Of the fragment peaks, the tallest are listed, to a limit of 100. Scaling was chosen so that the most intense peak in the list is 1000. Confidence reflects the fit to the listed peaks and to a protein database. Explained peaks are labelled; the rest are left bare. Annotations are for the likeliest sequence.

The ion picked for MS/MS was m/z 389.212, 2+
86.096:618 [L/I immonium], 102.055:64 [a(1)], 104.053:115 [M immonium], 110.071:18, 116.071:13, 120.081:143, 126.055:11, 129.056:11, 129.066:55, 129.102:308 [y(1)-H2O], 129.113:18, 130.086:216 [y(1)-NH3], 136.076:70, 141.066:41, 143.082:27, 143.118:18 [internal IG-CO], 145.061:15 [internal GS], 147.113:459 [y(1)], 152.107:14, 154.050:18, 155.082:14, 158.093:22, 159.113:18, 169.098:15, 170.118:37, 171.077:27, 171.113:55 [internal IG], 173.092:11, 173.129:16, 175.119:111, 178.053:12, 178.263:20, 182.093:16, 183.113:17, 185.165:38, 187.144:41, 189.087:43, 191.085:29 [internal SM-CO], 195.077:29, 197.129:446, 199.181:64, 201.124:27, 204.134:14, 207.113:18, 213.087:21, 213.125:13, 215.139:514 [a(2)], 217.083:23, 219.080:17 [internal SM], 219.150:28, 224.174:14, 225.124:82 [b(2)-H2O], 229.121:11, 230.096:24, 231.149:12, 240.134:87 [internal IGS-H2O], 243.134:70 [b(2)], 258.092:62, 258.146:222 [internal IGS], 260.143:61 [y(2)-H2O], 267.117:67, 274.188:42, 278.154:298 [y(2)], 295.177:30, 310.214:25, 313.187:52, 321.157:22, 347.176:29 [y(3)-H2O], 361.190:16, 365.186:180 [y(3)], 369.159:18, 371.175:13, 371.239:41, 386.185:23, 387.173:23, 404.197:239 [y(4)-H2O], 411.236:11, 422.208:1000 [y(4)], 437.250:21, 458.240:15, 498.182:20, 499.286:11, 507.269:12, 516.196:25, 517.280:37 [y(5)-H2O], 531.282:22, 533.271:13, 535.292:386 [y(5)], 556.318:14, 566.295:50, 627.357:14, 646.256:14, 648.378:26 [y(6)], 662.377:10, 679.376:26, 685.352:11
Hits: {"ELIGSMK": "99%"}
Modifications: none
Elemental formula: C33H60N8O11S
Bonds covered: 6 of 6
Protein match: U3 small nucleolar RNA-associated protein 18 homolog (Utp18, Q5SSI6)
Residues: 370-376
Organism: Mus musculus
Residues whose order the peaks leave open: none

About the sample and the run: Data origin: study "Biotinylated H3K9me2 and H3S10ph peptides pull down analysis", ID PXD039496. Species of origin: Mus musculus. The sample: strain: EGFP-SSC cell line; material: spermatogonial stem cell lysate; treatment: H3K9me2 peptide bait; time: 48 h differentiation co-culture; extract: biotin-streptavidin peptide pull-down, on-bead digest. Digestion protease: trypsin. Spectrometer: Orbitrap Fusion Lumos. Charge deconvolution was applied to those fragments whose charge was readable.